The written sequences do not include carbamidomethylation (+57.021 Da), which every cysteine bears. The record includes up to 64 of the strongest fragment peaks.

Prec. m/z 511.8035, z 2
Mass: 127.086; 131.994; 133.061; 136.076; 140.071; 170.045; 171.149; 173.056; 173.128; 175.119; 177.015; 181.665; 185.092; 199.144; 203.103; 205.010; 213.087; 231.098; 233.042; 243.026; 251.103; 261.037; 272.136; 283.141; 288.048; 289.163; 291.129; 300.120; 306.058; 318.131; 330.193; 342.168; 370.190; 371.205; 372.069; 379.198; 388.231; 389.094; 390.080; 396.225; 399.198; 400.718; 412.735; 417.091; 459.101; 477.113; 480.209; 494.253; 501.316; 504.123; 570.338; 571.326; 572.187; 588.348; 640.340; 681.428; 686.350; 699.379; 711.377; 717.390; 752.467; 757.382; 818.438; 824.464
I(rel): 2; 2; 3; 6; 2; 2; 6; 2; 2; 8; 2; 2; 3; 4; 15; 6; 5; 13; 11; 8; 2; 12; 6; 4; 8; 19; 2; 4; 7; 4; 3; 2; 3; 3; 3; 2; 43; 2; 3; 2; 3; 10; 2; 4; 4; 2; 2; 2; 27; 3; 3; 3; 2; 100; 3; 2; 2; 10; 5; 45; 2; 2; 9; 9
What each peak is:
| m/z | ion |
|---|---|
| 399.198 | y3 +HDK |
| 640.340 | y5 +LQ |
| 711.377 | y6 +A |
| 824.464 | y7 +L |
| 412.735 | y7^2+ |
| 199.144 | b2 +VV |
| 171.149 | a2 |
Candidate peptides: {"VVLALQHDK": 0.90}
Mods: none
Calculated monoisotopic mass: 1021.5920 Da
Intensity explained: 6%
Cleavages seen: 4 of 8
Protein's organism: Mycobacterium tuberculosis
Neutral mass: 1021.592 Da
Order taken from the database: L5-Q6, H7-K9

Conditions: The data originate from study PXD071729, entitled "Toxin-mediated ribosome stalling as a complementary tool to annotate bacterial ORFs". This one is from Mycobacterium tuberculosis H37Rv. Digestion of the proteins employed trypsin. What were the spectra measured on? Orbitrap Eclipse.